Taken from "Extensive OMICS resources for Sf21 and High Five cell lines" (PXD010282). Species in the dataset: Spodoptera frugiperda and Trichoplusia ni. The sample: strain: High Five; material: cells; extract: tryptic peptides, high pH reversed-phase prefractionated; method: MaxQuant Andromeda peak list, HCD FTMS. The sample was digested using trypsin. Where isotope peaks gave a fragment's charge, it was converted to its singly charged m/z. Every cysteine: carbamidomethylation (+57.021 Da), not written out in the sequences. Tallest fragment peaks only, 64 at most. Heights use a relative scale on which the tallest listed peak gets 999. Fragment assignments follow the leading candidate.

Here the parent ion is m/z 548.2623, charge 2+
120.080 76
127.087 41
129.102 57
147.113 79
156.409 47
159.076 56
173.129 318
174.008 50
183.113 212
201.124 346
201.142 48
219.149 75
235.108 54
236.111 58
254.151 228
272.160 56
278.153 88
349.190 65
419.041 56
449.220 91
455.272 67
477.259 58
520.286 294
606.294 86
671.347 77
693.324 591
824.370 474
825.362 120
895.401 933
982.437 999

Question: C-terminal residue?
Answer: K = lysine.

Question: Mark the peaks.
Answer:
| m/z | ion |
|---|---|
| 147.113 | y1 +K |
| 278.153 | y2 +M |
| 349.190 | y3 +A |
| 606.294 | y5 +EQ |
| 693.324 | y6 +S |
| 824.370 | y7 +M |
| 895.401 | y8 +A |
| 982.437 | y9 +S |
| 201.124 | b2 +LS |
| 272.160 | b3 +A |
| 129.102 | y1-18 |
| 183.113 | b2-18 |
| 254.151 | b3-18 |
| 173.129 | a2 |
| 159.076 | int. SA |

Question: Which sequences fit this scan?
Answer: LSAMSEQAMK
How sure: high

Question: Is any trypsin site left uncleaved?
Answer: Zero missed sites.

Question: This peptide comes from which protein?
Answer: ADP-ribosylation factor GTPase-activating protein 2 (LOC118271031, A0A9R0D700, Spodoptera frugiperda), residues 119 to 128 (other genes whose proteins hold it: 2).